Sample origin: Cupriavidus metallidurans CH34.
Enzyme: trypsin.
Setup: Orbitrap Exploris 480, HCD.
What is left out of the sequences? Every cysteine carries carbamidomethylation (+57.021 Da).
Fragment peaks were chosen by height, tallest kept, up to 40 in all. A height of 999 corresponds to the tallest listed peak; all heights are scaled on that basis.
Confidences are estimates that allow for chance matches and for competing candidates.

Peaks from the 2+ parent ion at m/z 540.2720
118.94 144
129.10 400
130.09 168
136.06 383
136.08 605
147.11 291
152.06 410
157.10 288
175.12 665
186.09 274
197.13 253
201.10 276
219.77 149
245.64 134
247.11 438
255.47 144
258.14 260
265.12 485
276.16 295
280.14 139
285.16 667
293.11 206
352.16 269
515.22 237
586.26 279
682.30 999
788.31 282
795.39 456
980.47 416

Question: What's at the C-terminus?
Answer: It is lysine (K).

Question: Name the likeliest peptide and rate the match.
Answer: VGQIGGYEEK
Match confidence: almost certain, 99%

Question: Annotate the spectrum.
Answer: {"129.10": "a2", "130.09": "y1-NH3", "136.08": "immonium Y", "147.11": "y1", "157.10": "b2", "186.09": "int GQ", "258.14": "y2-H2O", "265.12": "int YE-CO", "276.16": "y2", "285.16": "b3", "293.11": "int YE", "682.30": "y6", "795.39": "y7", "980.47": "y9"}

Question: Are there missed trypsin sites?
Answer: Missed cleavages: none.